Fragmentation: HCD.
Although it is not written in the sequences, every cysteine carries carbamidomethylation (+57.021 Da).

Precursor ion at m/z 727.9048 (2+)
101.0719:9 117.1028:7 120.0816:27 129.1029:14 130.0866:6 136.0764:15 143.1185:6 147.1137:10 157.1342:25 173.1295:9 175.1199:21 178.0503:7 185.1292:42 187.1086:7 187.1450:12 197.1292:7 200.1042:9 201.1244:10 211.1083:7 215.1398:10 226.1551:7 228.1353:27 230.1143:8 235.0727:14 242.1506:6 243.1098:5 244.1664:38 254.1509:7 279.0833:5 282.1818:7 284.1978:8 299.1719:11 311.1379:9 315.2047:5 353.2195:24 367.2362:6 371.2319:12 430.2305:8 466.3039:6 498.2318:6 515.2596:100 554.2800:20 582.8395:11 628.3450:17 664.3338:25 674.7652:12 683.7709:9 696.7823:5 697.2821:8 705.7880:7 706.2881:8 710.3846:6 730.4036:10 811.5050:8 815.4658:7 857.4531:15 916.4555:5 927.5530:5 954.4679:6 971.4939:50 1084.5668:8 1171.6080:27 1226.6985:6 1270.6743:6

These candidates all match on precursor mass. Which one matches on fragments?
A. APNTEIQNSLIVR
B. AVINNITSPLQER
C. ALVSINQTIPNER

The peptide is ALVSINQTIPNER (C). How many b and y ions does each candidate match? 1 for A, 3 for B and 11 for C.

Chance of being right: 0.99
Explained peaks:
Q immonium	101.0719
a2	157.1342
int(SI-CO)	173.1295
y1	175.1199
b2	185.1292
int(VS)	187.1086
int(TI-CO)	187.1450
int(TI-H2O)	197.1292
int(SI)	201.1244
int(TI)	215.1398
int(IN)	228.1353
int(QT)	230.1143
int(NQ)	243.1098
b3	284.1978
b4-H2O	353.2195
b4	371.2319
b5-H2O	466.3039
y4-NH3	498.2318
y4	515.2596
y5	628.3450
y7	857.4531
y8-NH3	954.4679
y8	971.4939
y9	1084.5668
y10	1171.6080
y11	1270.6743